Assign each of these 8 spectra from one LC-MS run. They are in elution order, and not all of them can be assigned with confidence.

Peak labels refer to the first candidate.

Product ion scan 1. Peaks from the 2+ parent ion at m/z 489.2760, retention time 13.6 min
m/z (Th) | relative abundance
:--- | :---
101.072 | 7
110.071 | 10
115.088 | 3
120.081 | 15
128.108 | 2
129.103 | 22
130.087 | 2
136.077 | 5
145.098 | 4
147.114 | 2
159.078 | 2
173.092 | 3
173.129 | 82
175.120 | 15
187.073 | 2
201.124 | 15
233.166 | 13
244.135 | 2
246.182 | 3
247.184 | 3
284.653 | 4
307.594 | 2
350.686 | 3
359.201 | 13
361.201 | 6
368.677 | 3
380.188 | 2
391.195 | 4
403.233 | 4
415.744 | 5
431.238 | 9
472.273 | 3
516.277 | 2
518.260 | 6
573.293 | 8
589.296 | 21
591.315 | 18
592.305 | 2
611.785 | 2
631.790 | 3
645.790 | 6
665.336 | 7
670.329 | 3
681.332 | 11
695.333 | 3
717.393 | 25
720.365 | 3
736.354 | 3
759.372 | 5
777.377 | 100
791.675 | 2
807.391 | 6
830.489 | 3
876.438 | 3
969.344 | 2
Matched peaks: 175.12 -> y1, 403.23 -> y3, 518.26 -> y4, 589.30 -> y5, 717.39 -> y6, 359.20 -> y6++, 415.74 -> y7++, 350.69 -> y6-NH3++, 233.17 -> a2, 120.08 -> immonium F
Rank 1: FLKADVER
Reliability: probable, 95%
Lower-ranked matches: none close

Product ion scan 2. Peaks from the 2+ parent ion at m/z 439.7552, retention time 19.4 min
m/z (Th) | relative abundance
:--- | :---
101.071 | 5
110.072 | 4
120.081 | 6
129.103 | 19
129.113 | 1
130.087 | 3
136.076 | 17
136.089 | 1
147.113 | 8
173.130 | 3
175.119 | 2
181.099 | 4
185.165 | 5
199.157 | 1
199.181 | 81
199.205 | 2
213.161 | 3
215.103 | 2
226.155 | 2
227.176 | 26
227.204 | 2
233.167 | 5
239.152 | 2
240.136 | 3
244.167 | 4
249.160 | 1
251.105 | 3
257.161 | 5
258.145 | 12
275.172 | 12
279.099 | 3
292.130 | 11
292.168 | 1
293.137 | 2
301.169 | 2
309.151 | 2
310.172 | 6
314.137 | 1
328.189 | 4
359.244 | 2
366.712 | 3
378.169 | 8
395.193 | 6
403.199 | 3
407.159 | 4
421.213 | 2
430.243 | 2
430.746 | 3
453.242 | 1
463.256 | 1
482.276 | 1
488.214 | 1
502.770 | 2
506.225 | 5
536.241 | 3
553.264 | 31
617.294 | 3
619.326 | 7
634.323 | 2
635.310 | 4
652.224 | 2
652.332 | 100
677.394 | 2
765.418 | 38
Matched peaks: 147.11 -> y1, 275.17 -> y2, 553.26 -> y4, 652.33 -> y5, 765.42 -> y6, 227.18 -> b2, 129.10 -> y1-H2O, 130.09 -> y1-NH3, 257.16 -> y2-H2O, 258.15 -> y2-NH3, 421.21 -> y3-NH3, 536.24 -> y4-NH3, 634.32 -> y5-H2O, 635.31 -> y5-NH3, 199.18 -> a2, 430.75 -> precursor-H2O++, 185.17 -> LV-CO internal, 213.16 -> LV internal, 215.10 -> VD internal, 251.11 -> DY-CO internal, 279.10 -> DY internal, 292.13 -> YQ internal, 328.19 -> LVD internal, 378.17 -> VDY internal, 407.16 -> DYQ internal, 506.23 -> VDYQ internal, 101.07 -> immonium Q, 136.08 -> immonium Y
Rank 1: LLVDYQK
Reliability: likely, 80%
Lower-ranked matches: another sequence or form (unlikely, 20%)

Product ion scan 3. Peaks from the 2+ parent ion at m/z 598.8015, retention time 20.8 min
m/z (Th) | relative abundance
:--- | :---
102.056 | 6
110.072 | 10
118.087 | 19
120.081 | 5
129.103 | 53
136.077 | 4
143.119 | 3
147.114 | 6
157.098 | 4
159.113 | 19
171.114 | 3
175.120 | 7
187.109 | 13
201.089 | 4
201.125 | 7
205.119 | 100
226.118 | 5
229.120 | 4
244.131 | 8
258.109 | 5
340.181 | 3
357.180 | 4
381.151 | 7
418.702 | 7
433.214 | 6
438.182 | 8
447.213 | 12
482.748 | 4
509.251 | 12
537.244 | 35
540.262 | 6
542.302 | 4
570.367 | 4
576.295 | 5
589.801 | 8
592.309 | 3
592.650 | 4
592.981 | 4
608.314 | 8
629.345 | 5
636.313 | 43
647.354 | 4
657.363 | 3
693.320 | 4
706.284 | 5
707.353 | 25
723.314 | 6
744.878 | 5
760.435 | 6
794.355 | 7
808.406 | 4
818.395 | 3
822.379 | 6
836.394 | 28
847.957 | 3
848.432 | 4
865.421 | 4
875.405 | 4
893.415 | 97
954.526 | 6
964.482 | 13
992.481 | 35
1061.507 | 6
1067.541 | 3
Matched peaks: none made
Rank 1: unidentified

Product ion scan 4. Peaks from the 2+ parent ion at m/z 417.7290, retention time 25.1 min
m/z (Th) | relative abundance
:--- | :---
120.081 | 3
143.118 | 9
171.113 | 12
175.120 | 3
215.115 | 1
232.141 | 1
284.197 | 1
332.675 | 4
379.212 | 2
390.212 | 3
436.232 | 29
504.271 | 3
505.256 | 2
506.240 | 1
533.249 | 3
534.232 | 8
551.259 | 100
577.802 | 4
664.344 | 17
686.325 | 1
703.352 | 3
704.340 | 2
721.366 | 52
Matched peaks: none made
Rank 1: no peptide assigned

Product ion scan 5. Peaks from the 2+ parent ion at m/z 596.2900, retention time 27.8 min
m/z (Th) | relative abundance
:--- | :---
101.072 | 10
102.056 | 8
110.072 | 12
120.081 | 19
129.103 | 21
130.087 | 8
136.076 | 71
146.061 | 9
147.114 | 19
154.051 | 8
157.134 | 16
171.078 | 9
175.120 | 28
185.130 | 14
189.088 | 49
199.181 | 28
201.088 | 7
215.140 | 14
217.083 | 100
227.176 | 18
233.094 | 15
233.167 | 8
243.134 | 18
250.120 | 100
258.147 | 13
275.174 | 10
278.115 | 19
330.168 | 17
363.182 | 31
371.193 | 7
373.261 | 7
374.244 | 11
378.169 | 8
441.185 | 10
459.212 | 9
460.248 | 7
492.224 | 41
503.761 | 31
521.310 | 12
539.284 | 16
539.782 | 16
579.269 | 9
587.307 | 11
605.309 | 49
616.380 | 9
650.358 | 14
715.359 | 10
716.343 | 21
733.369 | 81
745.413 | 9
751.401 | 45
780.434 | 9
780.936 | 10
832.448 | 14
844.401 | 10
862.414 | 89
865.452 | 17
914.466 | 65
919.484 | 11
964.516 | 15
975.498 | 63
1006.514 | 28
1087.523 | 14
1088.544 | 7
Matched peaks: 147.11 -> y1, 275.17 -> y2, 374.24 -> y3, 521.31 -> y4, 650.36 -> y5, 751.40 -> y6, 914.47 -> y7, 278.12 -> b2, 441.19 -> b3, 129.10 -> y1-H2O, 130.09 -> y1-NH3, 258.15 -> y2-NH3, 250.12 -> a2, 378.17 -> TEF internal, 101.07 -> immonium Q, 102.06 -> immonium E, 120.08 -> immonium F, 136.08 -> immonium Y
Rank 1: NYYTEFVQK
Reliability: confident, 99%
Lower-ranked matches: none close

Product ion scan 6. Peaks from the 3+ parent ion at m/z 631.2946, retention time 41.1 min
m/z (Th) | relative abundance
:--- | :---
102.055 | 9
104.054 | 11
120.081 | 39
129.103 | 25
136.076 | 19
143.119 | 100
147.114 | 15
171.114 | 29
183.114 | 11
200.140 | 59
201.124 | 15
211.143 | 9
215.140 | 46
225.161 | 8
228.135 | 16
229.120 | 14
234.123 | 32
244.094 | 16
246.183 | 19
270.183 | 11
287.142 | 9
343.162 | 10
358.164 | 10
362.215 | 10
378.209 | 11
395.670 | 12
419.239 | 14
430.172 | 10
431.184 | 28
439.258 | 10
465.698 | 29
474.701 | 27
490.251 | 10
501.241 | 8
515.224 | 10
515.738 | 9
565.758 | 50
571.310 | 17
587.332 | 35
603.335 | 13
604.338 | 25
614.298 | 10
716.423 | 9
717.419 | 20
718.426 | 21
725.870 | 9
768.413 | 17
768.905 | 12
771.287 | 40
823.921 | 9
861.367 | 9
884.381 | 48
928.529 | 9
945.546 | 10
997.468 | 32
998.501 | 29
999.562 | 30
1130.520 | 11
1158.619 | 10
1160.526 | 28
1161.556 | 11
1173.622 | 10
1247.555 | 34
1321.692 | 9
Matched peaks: none made
Rank 1: unassigned

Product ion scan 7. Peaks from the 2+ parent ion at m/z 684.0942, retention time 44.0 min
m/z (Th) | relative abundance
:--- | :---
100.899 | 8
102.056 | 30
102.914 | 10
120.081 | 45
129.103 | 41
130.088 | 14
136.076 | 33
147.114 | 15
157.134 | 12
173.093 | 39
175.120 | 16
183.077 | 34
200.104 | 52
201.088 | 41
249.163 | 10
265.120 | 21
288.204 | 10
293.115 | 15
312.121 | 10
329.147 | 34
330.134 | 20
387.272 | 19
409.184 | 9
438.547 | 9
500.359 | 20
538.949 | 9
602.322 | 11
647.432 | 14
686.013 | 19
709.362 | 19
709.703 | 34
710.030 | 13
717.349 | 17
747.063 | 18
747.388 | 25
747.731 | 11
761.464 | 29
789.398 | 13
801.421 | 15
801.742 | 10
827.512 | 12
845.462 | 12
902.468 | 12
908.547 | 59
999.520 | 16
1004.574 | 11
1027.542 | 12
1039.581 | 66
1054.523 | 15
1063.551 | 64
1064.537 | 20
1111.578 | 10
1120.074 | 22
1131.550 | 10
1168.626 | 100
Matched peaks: none made
Rank 1: no reliable match

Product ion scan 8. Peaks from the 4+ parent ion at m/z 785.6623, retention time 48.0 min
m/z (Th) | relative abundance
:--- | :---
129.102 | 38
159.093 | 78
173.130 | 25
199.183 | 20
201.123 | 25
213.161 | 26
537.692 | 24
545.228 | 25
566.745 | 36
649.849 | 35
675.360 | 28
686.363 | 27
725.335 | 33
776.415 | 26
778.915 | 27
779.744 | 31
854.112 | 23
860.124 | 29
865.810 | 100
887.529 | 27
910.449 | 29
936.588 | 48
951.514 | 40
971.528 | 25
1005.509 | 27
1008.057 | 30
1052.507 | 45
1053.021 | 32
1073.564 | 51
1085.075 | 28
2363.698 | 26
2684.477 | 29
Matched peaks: none made
Rank 1: not identified

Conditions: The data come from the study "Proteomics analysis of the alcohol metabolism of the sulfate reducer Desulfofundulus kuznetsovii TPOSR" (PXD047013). Sample origin: Desulfofundulus sp. TPOSR. Conditions of this sample: strain: TPOSR (DSM 110707); genome: GCF_011393055.1; material: cells; treatment: lactate (20 mM) as electron donor; time: mid-exponential phase. The enzyme used for digestion was trypsin. Recorded with HCD fragmentation (instrument: Orbitrap Exploris 480).